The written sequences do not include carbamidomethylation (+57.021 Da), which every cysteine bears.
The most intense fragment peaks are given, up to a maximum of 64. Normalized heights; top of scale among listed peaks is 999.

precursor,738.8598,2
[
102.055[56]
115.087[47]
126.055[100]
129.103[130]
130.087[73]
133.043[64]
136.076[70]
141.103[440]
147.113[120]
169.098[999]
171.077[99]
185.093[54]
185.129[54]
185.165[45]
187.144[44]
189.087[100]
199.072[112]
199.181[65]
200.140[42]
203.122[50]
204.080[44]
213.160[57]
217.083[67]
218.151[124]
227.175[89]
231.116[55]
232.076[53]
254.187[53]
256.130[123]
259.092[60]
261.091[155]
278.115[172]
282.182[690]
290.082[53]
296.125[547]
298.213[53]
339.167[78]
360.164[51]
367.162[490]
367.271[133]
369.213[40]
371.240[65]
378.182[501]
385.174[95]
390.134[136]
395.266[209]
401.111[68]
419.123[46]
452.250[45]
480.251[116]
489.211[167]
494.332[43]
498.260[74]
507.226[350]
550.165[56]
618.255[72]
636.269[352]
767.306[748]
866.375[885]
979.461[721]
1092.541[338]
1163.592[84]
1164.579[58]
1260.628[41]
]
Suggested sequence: ESPALLVMEECAK
Estimated confidence: 0.99
Modifications: only the fixed ones
Calculated mass: 1475.7000 Da
Mass error: +3.4 ppm
Matched intensity: 91%
Measured neutral mass: 1475.705 Da
Ion assignments:
internal-PA: 169.098
y7: 866.375
y6: 767.306
y8: 979.461
internal-PAL: 282.182
b3-H2O: 296.125
y3: 378.182
b4-H2O: 367.162
internal-PA-CO: 141.103
y5: 636.269
y4: 507.226
y9: 1092.541
internal-PALL: 395.266
y4-H2O: 489.211
internal-ME: 261.091
internal-MEE: 390.134
y1-H2O: 129.103
y2: 218.151
internal-SPA: 256.130
y1: 147.113
b5-H2O: 480.251
b2-H2O: 199.072
a2: 189.087
b4: 385.174
internal-LL: 227.175
y10: 1163.592
b5: 498.260
y1-NH3: 130.087
y5-H2O: 618.255
internal-EEC-H2O: 401.111
b2: 217.083
internal-LL-CO: 199.181
imm(C(cam)): 133.043
internal-EE: 259.092
internal-LV: 213.160
a1: 102.055
internal-MEEC: 550.165
internal-VM: 231.116
internal-AL: 185.129
internal-SP: 185.093
internal-ALL: 298.213
internal-CA: 232.076
internal-EC: 290.082
internal-VM-CO: 203.122
internal-EEC: 419.123
internal-LV-CO: 185.165
internal-CA-CO: 204.080
internal-PALLV: 494.332
y2-H2O: 200.140
y11: 1260.628
internal-SPAL: 369.213

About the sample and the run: The peptides come from proteins digested with trypsin. For these measurements the instrument was Q Exactive.